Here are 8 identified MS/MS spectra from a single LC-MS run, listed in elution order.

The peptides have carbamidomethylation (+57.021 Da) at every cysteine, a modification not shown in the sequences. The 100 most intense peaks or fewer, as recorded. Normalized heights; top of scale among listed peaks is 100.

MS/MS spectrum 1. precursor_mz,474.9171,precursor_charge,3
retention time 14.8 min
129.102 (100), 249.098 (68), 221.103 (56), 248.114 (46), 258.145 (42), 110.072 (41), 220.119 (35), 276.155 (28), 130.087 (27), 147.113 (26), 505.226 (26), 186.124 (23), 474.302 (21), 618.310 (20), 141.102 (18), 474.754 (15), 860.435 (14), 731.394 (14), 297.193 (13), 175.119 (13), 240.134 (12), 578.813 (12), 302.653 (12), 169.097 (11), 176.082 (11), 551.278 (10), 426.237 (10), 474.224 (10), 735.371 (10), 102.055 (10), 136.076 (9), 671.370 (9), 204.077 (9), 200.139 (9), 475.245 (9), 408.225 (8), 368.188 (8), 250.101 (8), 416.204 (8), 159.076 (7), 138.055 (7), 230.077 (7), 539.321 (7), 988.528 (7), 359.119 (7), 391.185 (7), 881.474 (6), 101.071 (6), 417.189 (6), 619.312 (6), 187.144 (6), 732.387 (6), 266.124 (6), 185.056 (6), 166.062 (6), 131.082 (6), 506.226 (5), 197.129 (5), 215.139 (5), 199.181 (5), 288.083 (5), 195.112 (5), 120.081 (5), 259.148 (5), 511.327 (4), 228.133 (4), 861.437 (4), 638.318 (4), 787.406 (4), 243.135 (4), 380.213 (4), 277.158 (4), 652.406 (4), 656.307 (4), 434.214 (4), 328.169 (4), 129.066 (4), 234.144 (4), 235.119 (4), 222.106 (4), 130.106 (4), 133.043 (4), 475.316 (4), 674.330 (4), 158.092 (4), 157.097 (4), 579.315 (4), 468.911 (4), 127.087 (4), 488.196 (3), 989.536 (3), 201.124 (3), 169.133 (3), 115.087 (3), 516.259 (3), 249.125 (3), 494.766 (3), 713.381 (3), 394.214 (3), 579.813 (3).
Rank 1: QHPAKELINDEK picked at isotope +1
Probability: 99%
Other possibilities: none found
Bond coverage: 9 of 11; Organism: Echinococcus multilocularis
Ion assignments: 101.071 a1, 102.055 Imm-E, 110.072 Imm-H, 129.102 y1-H2O, 130.087 y1-NH3, 130.106 y1-H2O+i, 141.102 int(PA-CO), 147.113 y1, 169.097 int(PA), 200.139 int(AK), 215.139 int(EL-CO), 228.133 int(IN), 230.077 int(ND), 235.119 int(HP), 243.135 int(EL), 248.114 b2-H2O, 249.098 b2-NH3, 250.101 b2-NH3+i, 258.145 y2-H2O, 259.148 y2-H2O+i, 266.124 b2, 276.155 y2, 277.158 y2+i, 297.193 int(PAK), 359.119 int(NDE), 391.185 y3, 416.204 b4-H2O, 417.189 b4-NH3, 426.237 int(PAKE), 434.214 b4, 468.911 precursor-NH3^3, 488.196 y4-NH3, 494.766 y8^2, 505.226 y4, 506.226 y4+i, 539.321 int(PAKEL), 578.813 y10^2, 579.315 y10^2+i, 579.813 y10^2+2i, 618.310 y5, 619.312 y5+i, 638.318 b11^2, 652.406 int(PAKELI), 674.330 b6-NH3, 713.381 y6-H2O, 731.394 y6, 787.406 b7-NH3, 860.435 y7, 861.437 y7+i, 988.528 y8, 989.536 y8+i

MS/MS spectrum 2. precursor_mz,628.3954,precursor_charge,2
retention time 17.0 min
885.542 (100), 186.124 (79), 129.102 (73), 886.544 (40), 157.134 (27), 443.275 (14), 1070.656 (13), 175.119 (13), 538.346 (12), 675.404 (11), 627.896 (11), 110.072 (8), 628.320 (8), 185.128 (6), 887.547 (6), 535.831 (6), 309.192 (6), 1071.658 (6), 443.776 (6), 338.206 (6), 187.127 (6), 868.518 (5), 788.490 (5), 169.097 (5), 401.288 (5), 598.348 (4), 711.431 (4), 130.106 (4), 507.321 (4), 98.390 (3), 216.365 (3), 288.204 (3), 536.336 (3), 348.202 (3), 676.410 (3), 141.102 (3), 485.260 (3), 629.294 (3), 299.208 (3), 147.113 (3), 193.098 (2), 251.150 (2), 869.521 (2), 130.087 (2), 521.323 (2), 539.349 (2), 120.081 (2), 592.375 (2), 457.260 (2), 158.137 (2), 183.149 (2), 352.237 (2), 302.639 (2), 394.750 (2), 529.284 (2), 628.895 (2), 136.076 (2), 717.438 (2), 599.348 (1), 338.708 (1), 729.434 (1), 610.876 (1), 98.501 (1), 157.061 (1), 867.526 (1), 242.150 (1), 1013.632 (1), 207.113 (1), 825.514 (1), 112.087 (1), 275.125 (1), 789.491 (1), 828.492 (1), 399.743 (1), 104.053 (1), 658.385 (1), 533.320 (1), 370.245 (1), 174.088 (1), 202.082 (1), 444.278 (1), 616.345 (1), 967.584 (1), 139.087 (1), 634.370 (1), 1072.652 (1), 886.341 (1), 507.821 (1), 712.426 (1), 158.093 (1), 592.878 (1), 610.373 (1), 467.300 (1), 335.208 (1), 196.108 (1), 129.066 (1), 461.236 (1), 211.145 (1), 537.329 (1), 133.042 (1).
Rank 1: AIGKPLHHLIR picked at isotope +1
Probability: 99%
Other possibilities: none found
Bond coverage: 10 of 10; Organism: Echinococcus multilocularis
Ion assignments: 110.072 Imm-H, 112.087 Imm-R-NH3, 157.134 a2, 158.093 y1-NH3, 158.137 a2+i, 175.119 y1, 183.149 int(PL-CO), 185.128 b2, 186.124 int(GK), 187.127 int(GK)+i, 211.145 int(PL), 242.150 b3, 251.150 int(LH), 275.125 int(HH), 288.204 y2, 299.208 int(IGK), 338.206 y5^2, 338.708 y5^2+i, 348.202 int(PLH), 352.237 b4-H2O, 370.245 b4, 394.750 y6^2, 401.288 y3, 443.275 y7^2, 443.776 y7^2+i, 444.278 y7^2+2i, 467.300 b5, 485.260 int(PLHH), 507.321 y8^2, 507.821 y8^2+i, 521.323 y4-NH3, 535.831 y9^2, 536.336 y9^2+i, 538.346 y4, 539.349 y4+i, 592.375 y10^2, 592.878 y10^2+i, 598.348 int(PLHHL), 599.348 int(PLHHL)+i, 627.896 precursor^2, 658.385 y5-NH3, 675.404 y5, 676.410 y5+i, 711.431 int(PLHHLI), 717.438 b7, 788.490 y6, 789.491 y6+i, 868.518 y7-NH3, 869.521 y7-NH3+i, 885.542 y7, 886.544 y7+i, 887.547 y7+2i, 967.584 b9, 1013.632 y8, 1070.656 y9, 1071.658 y9+i, 1072.652 y9+2i

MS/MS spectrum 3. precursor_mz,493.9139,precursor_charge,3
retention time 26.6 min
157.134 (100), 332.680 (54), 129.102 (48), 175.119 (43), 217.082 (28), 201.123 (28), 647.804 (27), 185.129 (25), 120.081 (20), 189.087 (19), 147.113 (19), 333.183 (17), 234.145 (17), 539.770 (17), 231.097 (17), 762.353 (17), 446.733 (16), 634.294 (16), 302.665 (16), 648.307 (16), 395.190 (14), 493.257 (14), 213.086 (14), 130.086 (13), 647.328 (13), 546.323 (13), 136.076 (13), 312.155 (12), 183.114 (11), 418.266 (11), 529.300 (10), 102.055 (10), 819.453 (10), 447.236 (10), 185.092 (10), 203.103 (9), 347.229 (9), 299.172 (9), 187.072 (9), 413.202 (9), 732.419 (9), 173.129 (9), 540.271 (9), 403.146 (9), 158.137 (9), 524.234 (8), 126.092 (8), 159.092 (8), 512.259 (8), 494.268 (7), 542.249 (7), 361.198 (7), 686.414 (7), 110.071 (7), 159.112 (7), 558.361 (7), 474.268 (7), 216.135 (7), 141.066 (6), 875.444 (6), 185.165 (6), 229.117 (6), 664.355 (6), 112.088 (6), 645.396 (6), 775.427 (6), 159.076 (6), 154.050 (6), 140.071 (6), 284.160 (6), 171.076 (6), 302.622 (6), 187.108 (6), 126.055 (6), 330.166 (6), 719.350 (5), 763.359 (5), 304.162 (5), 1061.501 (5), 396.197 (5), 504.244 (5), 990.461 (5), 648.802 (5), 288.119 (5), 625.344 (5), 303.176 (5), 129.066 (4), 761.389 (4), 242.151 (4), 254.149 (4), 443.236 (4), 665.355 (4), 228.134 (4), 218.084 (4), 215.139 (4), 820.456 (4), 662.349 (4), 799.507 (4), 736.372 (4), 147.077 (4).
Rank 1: ALSEADIDGFRER picked at isotope +1
Probability: 99%
Other possibilities: none found
Bond coverage: 7 of 12; Organism: Echinococcus multilocularis
Ion assignments: 102.055 Imm-E, 112.088 Imm-R-NH3, 120.081 Imm-F, 157.134 a2, 158.137 a2+i, 175.119 y1, 185.129 b2, 254.149 b3-H2O, 288.119 int(SEA), 304.162 y2, 312.155 int(LSE-H2O), 330.166 int(LSE), 332.680 y5^2, 333.183 y5^2+i, 361.198 int(GFR), 403.146 int(SEAD), 443.236 y3-NH3, 446.733 y7^2, 447.236 y7^2+i, 504.244 y8^2, 539.770 y9^2, 540.271 y9^2+i, 647.328 y5-NH3, 647.804 y11^2, 648.307 y11^2+i, 664.355 y5, 665.355 y5+i, 762.353 y6-NH3, 763.359 y6-NH3+i, 875.444 y7-NH3, 990.461 y8-NH3, 1061.501 y9-NH3

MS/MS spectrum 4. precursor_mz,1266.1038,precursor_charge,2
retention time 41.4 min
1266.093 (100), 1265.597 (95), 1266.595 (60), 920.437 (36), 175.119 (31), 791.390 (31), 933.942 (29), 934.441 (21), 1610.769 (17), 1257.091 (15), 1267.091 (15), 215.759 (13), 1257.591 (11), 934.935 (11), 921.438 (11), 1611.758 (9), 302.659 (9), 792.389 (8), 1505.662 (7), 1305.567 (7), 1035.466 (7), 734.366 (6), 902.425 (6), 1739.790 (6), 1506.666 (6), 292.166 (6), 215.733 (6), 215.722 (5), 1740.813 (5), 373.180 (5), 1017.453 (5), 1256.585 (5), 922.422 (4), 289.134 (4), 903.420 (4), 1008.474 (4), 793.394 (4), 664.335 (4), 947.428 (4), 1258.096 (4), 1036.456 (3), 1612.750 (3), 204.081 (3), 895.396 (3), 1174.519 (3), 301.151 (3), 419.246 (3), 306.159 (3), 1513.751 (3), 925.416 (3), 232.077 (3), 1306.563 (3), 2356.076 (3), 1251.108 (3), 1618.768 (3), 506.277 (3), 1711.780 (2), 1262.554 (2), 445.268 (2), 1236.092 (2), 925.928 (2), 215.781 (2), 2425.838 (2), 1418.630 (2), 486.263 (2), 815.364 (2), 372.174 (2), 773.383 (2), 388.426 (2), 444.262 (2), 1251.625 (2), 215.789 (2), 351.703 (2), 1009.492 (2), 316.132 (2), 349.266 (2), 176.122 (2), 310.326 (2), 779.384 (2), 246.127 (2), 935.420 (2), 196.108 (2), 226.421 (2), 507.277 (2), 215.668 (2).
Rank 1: YKGSLDCALSIMRDEGPMSLMR picked at isotope +1
Probability: 99%
Other possibilities: none found
Bond coverage: 13 of 21; Organism: Echinococcus multilocularis
Ion assignments: 175.119 y1, 176.122 y1+i, 204.081 int(CA-CO), 232.077 int(CA), 289.134 y2-NH3, 292.166 b2, 306.159 y2, 316.132 int(PMS), 419.246 y3, 506.277 y4, 507.277 y4+i, 664.335 b6, 734.366 y6, 773.383 y7-H2O, 791.390 y7, 792.389 y7+i, 793.394 y7+2i, 895.396 b8, 902.425 y8-H2O, 920.437 y8, 921.438 y8+i, 925.416 y16-NH3^2, 933.942 y16^2, 934.441 y16^2+i, 934.935 y16^2+2i, 947.428 b17^2, 1008.474 b9, 1017.453 y9-H2O, 1035.466 y9, 1174.519 y10-NH3, 1256.585 precursor-H2O^2, 1257.091 precursor-NH3^2, 1257.591 precursor-NH3^2+i, 1258.096 precursor-NH3^2+2i, 1265.597 precursor^2, 1266.093 precursor^2+i, 1266.595 precursor^2+2i, 1267.091 precursor^2+3i, 1305.567 y11-NH3, 1306.563 y11-NH3+i, 1610.769 b14, 1618.768 y14-NH3, 1739.790 b15, 2356.076 b21

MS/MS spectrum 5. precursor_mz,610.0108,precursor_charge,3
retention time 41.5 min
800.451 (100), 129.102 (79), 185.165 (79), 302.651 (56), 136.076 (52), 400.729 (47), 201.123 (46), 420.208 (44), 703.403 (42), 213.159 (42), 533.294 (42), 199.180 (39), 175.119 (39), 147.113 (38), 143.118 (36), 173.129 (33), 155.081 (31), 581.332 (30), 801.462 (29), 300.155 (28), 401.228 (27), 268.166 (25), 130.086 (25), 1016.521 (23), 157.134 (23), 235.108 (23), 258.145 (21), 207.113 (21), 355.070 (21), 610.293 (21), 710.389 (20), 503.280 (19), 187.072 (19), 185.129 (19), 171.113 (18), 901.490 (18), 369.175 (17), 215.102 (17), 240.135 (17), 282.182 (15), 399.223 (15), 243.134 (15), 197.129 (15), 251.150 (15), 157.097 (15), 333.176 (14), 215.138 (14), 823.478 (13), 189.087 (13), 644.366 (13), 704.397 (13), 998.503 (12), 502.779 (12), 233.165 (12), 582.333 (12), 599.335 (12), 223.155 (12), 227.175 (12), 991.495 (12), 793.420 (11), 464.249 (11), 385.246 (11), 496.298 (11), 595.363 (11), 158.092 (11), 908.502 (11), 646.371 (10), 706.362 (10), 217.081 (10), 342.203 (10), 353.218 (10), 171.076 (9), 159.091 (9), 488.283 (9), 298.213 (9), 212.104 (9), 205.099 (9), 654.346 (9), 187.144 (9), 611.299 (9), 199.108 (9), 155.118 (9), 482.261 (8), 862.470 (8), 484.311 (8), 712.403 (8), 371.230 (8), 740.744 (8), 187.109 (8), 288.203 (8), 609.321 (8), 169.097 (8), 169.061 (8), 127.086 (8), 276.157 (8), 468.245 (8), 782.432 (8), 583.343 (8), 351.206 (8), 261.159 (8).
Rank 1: VLEGISLVDTPGILSGEK picked at isotope +1
Probability: 99%
Other possibilities: none found
Bond coverage: 14 of 17; Organism: Echinococcus multilocularis
Ion assignments: 129.102 y1-H2O, 130.086 y1-NH3, 147.113 y1, 185.165 a2, 213.159 b2, 258.145 y2-H2O, 268.166 int(PGI), 276.157 y2, 300.155 int(LEG), 333.176 y3, 342.203 b3, 371.230 a4, 399.223 b4, 400.729 y8^2, 401.228 y8^2+i, 420.208 y4, 533.294 y5, 581.332 b6-H2O, 582.333 b6-H2O+i, 599.335 b6, 646.371 y6, 703.403 y7, 782.432 y8-H2O, 800.451 y8, 801.462 y8+i, 901.490 y9, 908.502 b9-H2O, 998.503 y10-H2O, 1016.521 y10

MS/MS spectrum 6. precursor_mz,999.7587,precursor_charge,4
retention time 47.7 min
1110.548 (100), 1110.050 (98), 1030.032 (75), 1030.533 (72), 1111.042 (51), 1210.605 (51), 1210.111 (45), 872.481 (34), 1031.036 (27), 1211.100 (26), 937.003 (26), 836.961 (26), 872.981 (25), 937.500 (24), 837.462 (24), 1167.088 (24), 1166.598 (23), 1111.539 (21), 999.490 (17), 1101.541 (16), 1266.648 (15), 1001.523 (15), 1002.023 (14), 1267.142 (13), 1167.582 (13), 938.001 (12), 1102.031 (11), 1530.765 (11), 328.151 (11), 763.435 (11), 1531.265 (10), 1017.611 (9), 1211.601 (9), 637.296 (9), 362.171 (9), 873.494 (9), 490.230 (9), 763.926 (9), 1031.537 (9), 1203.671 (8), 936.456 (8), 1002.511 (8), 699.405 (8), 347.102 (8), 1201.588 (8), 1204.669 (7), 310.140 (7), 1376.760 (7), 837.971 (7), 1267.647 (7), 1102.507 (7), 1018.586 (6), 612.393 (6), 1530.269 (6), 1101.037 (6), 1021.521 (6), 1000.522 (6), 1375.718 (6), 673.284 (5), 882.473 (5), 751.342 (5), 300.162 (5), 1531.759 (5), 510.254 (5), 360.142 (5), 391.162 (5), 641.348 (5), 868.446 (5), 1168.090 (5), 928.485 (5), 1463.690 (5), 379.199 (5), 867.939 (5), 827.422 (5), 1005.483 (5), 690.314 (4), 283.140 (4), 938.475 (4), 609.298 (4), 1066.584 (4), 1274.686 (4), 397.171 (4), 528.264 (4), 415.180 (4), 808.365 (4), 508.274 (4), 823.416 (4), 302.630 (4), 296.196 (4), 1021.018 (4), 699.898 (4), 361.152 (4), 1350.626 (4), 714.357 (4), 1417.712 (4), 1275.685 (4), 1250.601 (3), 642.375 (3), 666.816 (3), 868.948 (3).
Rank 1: FVDQFNGKPETSLLSICGEEAFQNSLALSAELARPR picked at isotope +1
Probability: 99%
Other possibilities: none found
Bond coverage: 20 of 35; Organism: Echinococcus multilocularis
Ion assignments: 310.140 int(PET-H2O), 328.151 int(PET), 347.102 int(CGE), 361.152 int(SIC), 362.171 b3, 391.162 int(DQF), 415.180 int(PETS), 490.230 b4, 528.264 int(PETSL), 612.393 y5, 637.296 b5, 641.348 int(PETSLL), 642.375 y12^2, 666.816 b12-H2O^2, 699.405 y13^2, 751.342 b6, 763.435 y14^2, 808.365 b7, 823.416 b15-H2O^2, 836.961 y15^2, 837.462 y15^2+i, 837.971 y15^2+2i, 872.481 y16^2, 872.981 y16^2+i, 882.473 y24^3, 928.485 y17-NH3^2, 936.456 b8, 937.003 y17^2, 937.500 y17^2+i, 938.001 y17^2+2i, 1001.523 y18^2, 1002.023 y18^2+i, 1021.018 y19-H2O^2, 1021.521 y19-NH3^2, 1030.032 y19^2, 1030.533 y19^2+i, 1031.036 y19^2+2i, 1031.537 y19^2+3i, 1101.037 y20-H2O^2, 1101.541 y20-NH3^2, 1110.050 y20^2, 1110.548 y20^2+i, 1111.042 y20^2+2i, 1111.539 y20^2+3i, 1166.598 y21^2, 1201.588 y22-NH3^2, 1210.111 y22^2, 1210.605 y22^2+i, 1211.100 y22^2+2i, 1211.601 y22^2+3i, 1266.648 y23^2, 1267.142 y23^2+i, 1267.647 y23^2+2i, 1350.626 b12, 1530.269 y28^2, 1530.765 y28^2+i, 1531.265 y28^2+2i, 1531.759 y28^2+3i

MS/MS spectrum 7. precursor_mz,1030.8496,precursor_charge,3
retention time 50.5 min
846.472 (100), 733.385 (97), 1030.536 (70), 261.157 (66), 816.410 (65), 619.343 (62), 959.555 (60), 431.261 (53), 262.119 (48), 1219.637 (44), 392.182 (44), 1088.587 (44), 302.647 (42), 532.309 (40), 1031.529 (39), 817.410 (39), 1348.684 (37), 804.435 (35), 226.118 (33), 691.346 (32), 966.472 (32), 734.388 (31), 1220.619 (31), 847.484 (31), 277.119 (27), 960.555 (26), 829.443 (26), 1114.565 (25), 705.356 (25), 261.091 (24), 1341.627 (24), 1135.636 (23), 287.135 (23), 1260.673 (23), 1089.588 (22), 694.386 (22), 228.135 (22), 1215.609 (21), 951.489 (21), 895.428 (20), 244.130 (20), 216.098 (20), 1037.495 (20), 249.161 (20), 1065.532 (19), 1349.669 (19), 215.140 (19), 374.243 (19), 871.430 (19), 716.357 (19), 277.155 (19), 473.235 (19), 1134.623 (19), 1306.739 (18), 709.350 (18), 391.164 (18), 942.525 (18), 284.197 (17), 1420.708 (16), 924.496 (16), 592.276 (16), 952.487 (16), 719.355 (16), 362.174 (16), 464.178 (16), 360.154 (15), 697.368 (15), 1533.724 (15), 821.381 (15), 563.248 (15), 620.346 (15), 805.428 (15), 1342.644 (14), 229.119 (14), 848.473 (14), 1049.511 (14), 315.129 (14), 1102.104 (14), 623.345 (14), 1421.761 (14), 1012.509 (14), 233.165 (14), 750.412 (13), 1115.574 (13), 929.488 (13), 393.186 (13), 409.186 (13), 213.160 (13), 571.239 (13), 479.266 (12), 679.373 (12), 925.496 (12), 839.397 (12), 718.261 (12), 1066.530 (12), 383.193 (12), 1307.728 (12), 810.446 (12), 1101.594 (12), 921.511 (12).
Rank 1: IKSNFDVFNFELTNAEMEILNSTGLNK picked at isotope +2
Probability: 95%
Other possibilities: IKSNFDVFNFELTN[+0.9840]AEMEILNSTGLNK picked at isotope +1, probability 5%
Bond coverage: 16 of 26; Organism: Echinococcus multilocularis
Ion assignments under the best match: 244.130 y2-NH3, 261.157 y2, 287.135 int(TNA), 315.129 int(NAE), 360.154 int(NSTG), 362.174 int(FDV), 374.243 y3, 391.164 int(NFE), 409.186 int(FNF), 431.261 y4, 464.178 int(SNFD), 532.309 y5, 619.343 y6, 620.346 y6+i, 705.356 b6, 716.357 y7-NH3, 719.355 b12-NH3^2, 733.385 y7, 734.388 y7+i, 804.435 b7, 829.443 y8-NH3, 846.472 y8, 942.525 y9-NH3, 951.489 b8, 952.487 b8+i, 959.555 y9, 960.555 y9+i, 1012.509 y18^2, 1065.532 b9, 1066.530 b9+i, 1088.587 y10, 1089.588 y10+i, 1219.637 y11, 1341.627 b11, 1348.684 y12

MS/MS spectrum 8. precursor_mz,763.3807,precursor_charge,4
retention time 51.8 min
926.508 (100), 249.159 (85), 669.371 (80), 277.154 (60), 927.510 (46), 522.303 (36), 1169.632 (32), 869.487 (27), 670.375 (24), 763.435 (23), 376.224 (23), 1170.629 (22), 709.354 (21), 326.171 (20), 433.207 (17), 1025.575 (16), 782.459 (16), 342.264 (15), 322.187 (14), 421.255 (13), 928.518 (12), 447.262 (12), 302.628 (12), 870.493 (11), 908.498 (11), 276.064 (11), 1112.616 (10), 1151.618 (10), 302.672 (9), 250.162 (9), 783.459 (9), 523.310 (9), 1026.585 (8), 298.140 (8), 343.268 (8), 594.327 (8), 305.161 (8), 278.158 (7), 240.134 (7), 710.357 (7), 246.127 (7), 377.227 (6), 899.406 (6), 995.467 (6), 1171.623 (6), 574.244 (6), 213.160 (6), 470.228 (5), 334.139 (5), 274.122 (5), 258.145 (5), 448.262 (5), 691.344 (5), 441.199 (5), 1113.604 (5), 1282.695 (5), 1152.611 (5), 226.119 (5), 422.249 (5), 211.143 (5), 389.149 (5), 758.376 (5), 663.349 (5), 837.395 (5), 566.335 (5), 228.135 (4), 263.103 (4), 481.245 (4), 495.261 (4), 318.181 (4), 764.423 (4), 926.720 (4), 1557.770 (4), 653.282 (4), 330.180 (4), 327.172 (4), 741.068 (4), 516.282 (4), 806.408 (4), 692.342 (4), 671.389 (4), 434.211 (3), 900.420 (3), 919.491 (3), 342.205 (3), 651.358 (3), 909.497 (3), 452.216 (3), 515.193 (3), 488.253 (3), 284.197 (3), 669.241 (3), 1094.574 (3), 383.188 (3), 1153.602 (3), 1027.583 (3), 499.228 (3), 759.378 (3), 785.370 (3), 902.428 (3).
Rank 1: YIVAFDPLDGSSNIDCLGSVGSIFTVFR picked at isotope +1
Probability: 95%
Other possibilities: none found
Bond coverage: 18 of 27
Ion assignments: 211.143 int(PL), 213.160 int(IV), 228.135 int(NI), 240.134 int(LGS-H2O), 246.127 int(CL-CO), 249.159 a2, 250.162 a2+i, 258.145 int(LGS), 263.103 int(FD), 274.122 int(CL), 276.064 int(DC), 277.154 b2, 278.158 b2+i, 284.197 int(IVA), 305.161 y2-NH3, 318.181 int(VAF), 322.187 y2, 326.171 int(DPL), 327.172 int(DPL)+i, 334.139 int(AFD), 376.224 b3, 377.227 b3+i, 389.149 int(IDC), 421.255 y3, 433.207 int(VAFD), 434.211 int(VAFD)+i, 441.199 int(DPLD), 447.262 b4, 448.262 b4+i, 495.261 int(FTVF), 522.303 y4, 523.310 y4+i, 566.335 a5, 594.327 b5, 651.358 y5-H2O, 669.371 y5, 670.375 y5+i, 691.344 b6-H2O, 692.342 b6-H2O+i, 709.354 b6, 710.357 b6+i, 782.459 y6, 783.459 y6+i, 806.408 b7, 869.487 y7, 870.493 y7+i, 908.498 y8-H2O, 909.497 y8-H2O+i, 919.491 b8, 926.508 y8, 927.510 y8+i, 928.518 y8+2i, 1025.575 y9, 1026.585 y9+i, 1027.583 y9+2i, 1112.616 y10, 1151.618 y11-H2O, 1169.632 y11, 1170.629 y11+i, 1171.623 y11+2i, 1557.770 y14

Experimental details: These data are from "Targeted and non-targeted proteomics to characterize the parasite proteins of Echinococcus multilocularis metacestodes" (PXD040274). In terms of species, the sample is from Echinococcus multilocularis. Recorded for this sample: material: metacestode vesicle tissue; method: nanoLC C18, Q Exactive, data-dependent label-free. Enzyme: trypsin. Fragmentation type: HCD.